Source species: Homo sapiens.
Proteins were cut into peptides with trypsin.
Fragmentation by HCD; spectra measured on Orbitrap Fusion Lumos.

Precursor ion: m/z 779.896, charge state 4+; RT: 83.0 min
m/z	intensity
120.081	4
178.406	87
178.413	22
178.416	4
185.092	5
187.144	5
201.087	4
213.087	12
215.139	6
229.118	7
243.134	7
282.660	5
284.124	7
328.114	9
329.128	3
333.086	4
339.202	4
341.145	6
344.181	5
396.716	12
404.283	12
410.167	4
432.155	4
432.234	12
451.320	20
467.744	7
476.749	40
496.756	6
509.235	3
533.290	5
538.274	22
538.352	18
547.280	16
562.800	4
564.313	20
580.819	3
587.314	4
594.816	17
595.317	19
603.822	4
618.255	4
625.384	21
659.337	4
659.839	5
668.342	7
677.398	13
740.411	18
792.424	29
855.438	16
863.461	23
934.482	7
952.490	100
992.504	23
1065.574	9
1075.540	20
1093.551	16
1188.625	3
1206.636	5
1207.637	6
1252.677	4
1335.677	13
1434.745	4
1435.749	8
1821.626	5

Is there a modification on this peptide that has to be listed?
Yes, it has a TMTpro tag on the N-terminus, carbamidomethylation on C2, carbamidomethylation on C13 and a TMTpro tag on K23.

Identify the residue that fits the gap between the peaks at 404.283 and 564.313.
Measured gap 160.030 versus residue mass 160.031: a match to cysteine (C) with carbamidomethylation.

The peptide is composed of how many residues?
23 residues long.

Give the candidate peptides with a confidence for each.
[TMTpro]-VC[Carbamidomethyl]IDAETLEVGDC[Carbamidomethyl]VSVIPDDSSK[TMTpro] (confidence 0.99)

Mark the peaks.
451.320	y1
538.352	y2
625.384	y3
740.411	y4
855.438	y5
952.490	y6
476.749	y6²⁺
1065.574	y7
533.290	y7²⁺
404.283	b1
564.313	b2
677.398	b3
792.424	b4
863.461	b5
992.504	b6
1093.551	b7
1206.636	b8
1335.677	b9
1434.745	b10
934.482	y6-H2O
467.744	y6-H2O²⁺
1075.540	b7-H2O
1188.625	b8-H2O
185.092	internal PD-CO
187.144	internal TL-CO
201.087	internal AE
213.087	internal PD
215.139	internal TL
229.118	internal ID
243.134	internal LE
328.114	internal PDD
333.086	internal GDC[Carbamidomethyl]
344.181	internal ETL
432.155	internal VGDC[Carbamidomethyl]
1207.637	b8 13C

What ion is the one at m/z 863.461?
The peak at m/z 863.461 belongs to b5, i.e. the first 5 residues (VCIDA), charge 1+.

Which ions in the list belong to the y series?
y1, y2, y3, y4, y5, y6 and y7.

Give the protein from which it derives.
DNA (cytosine-5)-methyltransferase 1 (DNMT1, P26358), residues 750 to 772.